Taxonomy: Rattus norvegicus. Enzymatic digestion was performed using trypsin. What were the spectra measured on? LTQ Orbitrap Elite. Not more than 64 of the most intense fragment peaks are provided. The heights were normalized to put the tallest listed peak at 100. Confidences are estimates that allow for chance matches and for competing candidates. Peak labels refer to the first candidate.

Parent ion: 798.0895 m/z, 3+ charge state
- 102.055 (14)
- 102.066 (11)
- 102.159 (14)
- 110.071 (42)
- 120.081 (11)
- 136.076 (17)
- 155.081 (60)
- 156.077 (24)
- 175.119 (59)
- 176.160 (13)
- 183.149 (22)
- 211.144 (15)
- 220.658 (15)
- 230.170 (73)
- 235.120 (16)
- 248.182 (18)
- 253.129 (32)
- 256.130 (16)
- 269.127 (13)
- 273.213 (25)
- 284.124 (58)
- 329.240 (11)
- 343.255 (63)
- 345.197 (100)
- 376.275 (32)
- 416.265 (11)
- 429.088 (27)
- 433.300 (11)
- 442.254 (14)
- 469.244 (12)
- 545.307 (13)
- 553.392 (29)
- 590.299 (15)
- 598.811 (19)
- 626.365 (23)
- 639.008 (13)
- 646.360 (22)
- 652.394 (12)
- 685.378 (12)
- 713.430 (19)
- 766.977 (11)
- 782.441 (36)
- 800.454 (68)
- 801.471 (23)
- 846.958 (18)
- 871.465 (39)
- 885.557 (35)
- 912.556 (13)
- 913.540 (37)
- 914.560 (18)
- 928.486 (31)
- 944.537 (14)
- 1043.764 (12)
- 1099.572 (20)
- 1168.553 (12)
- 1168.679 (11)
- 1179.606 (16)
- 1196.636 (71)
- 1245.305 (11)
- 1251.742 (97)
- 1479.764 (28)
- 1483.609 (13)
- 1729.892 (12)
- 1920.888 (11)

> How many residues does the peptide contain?
A total of 20 residues.

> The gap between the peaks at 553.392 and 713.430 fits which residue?
The gap is 160.038, which matches cysteine (C) with carbamidomethylation, residue mass 160.031.

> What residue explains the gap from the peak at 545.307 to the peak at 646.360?
The residue mass of threonine (T) is 101.048, which matches the gap of 101.053.

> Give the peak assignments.
175.12 y1 +R, 416.27 y3 +LQ, 545.31 y4 +E, 646.36 y5 +T, 871.47 y7 +PQ, 928.49 y8 +G, 598.81 y11^2 +PGN, 343.26 b1 +(+229.16)-L, 553.39 b3 +PL, 713.43 b4 +C(+57.02), 800.45 b5 +S, 913.54 b6 +L, 590.30 y11-17^2, 782.44 b5-18, 1729.89 b15-17, 1196.64 precursor^2, 269.13 int(PGN), 284.12 int(PGE), 102.06 Imm-E, 230.17 whole tag

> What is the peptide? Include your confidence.
1. (+229.16)-LPLC(+57.02)SLPGEPGNGPQTELQR: 0.99

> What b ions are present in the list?
b1, b3, b4, b5 and b6.